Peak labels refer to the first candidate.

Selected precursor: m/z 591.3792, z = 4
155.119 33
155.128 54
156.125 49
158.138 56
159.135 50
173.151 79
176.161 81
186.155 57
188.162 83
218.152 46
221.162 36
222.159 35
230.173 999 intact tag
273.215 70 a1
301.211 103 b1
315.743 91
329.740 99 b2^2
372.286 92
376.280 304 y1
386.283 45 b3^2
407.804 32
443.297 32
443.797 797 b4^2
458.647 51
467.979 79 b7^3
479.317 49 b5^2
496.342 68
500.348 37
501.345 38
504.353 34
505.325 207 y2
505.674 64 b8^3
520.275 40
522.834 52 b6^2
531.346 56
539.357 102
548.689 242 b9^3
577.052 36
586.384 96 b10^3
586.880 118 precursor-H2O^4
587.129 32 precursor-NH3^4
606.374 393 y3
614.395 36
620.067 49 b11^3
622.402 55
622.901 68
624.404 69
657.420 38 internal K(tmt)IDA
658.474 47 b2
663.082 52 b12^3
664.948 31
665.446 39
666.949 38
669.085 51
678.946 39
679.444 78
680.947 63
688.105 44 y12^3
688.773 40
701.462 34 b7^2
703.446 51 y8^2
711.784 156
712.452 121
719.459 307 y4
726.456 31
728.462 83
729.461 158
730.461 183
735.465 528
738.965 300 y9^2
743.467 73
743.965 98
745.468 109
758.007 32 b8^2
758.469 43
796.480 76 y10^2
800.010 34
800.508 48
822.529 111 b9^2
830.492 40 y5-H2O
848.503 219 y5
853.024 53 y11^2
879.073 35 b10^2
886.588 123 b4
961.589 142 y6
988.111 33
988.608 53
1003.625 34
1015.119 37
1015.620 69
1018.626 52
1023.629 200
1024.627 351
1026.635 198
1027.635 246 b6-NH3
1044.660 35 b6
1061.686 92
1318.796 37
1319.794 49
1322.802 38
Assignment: (tmt)-AK(tmt)IDASK(tmt)LELTEK(tmt)
Confidence: 99%
Calculated monoisotopic mass: 2361.4654 Da
Explained intensity: 54%
Bond coverage: 12 of 12
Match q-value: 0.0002
Protein's organism: Desulfitobacterium hafniense
Precursor neutral mass: 2361.488 Da

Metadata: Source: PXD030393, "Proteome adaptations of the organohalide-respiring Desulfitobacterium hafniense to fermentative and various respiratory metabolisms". The sample comes from Desulfitobacterium hafniense DCB-2. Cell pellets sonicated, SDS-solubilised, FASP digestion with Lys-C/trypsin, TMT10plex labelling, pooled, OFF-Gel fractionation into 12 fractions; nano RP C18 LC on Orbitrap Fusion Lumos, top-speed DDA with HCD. Sample conditions: strain: DCB-2; material: cells; extract: OFF-Gel peptide fraction; fraction: 07. The digesting enzyme was trypsin. Run on Orbitrap Fusion Lumos, fragmented with HCD.